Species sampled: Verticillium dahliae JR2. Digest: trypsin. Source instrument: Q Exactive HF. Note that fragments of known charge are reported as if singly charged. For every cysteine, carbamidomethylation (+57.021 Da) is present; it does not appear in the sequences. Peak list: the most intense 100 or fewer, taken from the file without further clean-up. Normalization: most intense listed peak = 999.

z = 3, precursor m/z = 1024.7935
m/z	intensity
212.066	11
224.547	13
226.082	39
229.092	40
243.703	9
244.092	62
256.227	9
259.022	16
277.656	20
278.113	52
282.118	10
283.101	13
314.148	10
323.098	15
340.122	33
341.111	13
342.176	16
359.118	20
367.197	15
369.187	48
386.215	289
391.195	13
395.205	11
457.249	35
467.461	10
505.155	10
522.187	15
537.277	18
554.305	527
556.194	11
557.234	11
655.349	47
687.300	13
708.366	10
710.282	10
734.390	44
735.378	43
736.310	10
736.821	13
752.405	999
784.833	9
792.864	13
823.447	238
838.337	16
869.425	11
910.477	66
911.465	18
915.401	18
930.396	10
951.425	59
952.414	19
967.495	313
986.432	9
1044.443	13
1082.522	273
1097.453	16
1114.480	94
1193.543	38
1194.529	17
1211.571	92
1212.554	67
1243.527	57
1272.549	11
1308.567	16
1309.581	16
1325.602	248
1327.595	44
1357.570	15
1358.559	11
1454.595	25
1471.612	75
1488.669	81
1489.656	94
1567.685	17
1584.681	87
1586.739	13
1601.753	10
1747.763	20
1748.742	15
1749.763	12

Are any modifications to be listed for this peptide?
No, there is none to report.

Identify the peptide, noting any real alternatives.
GAGQNEGSHLYENNLYNEDGSAPTPAPNR, probability 0.99

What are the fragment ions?
226.08 -> int NE-H2O, 229.09 -> int NN, 244.09 -> int NE, 277.66 -> y5^2, 278.11 -> int YN, 282.12 -> int GSH, 314.15 -> b4, 341.11 -> int NED-H2O, 342.18 -> int NNL, 359.12 -> int NED, 367.20 -> int APTP, 369.19 -> y3-NH3, 386.22 -> y3, 391.20 -> int NLY, 395.21 -> int GSHL, 457.25 -> y4, 537.28 -> y5-NH3, 554.31 -> y5, 557.23 -> b6, 655.35 -> y6, 734.39 -> y7-H2O, 735.38 -> y7-NH3, 736.31 -> b14^2, 752.41 -> y7, 792.86 -> b15^2, 823.45 -> y8, 838.34 -> b9, 910.48 -> y9, 951.43 -> b10, 967.50 -> y10, 1044.44 -> b19-H2O^2, 1082.52 -> y11, 1097.45 -> b11-NH3, 1114.48 -> b11, 1193.54 -> y12-H2O, 1194.53 -> y12-NH3, 1211.57 -> y12, 1243.53 -> b12, 1308.57 -> b25^2, 1325.60 -> y13, 1357.57 -> b13, 1454.60 -> b14-NH3, 1471.61 -> b14, 1488.67 -> y14, 1567.69 -> b15-NH3, 1584.68 -> b15, 1601.75 -> y15, 1747.76 -> b16

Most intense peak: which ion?
m/z 752.405 is identified as y7, representing the last 7 residues (PTPAPNR), charge 1+.

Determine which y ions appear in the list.
y3, y4, y5, y6, y7, y8, y9, y10, y11, y12, y13, y14 and y15.